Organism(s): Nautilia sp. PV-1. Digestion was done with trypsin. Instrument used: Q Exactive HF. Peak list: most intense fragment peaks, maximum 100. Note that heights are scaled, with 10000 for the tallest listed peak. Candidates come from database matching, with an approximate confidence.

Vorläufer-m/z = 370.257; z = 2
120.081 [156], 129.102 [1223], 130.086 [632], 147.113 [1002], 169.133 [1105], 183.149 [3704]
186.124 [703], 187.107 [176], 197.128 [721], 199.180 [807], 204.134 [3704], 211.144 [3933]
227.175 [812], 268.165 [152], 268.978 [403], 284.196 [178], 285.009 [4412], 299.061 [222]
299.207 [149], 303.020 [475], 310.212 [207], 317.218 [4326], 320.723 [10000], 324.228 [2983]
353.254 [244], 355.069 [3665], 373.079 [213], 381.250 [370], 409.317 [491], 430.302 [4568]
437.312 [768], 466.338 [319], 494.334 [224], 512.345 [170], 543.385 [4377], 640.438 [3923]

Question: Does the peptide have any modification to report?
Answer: No, there is none to report.

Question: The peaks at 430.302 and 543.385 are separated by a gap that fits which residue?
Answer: Here the gap is 113.083, a match for leucine or isoleucine (L/I) with its residue mass of 113.084.

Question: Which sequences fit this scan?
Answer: {"VPLIIGK": "99%"}

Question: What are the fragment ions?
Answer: 129.102 y1-H2O | 130.086 y1-NH3 | 147.113 y1 | 169.133 a2 | 183.149 int PL-CO | 186.124 y2-H2O | 187.107 y2-NH3 | 197.128 b2 | 199.180 int LI-CO | 204.134 y2 | 211.144 int PL | 227.175 int LI | 284.196 int IIG | 299.207 y3-H2O | 310.212 b3 | 317.218 y3 | 320.723 y6^2 | 324.228 int PLI | 430.302 y4 | 437.312 int PLII | 494.334 int PLIIG | 543.385 y5 | 640.438 y6

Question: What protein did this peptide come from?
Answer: Aconitate hydratase B (acnB, B9L6J0, Nautilia profundicola), residues 337 to 343.

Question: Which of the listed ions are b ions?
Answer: b2 and b3.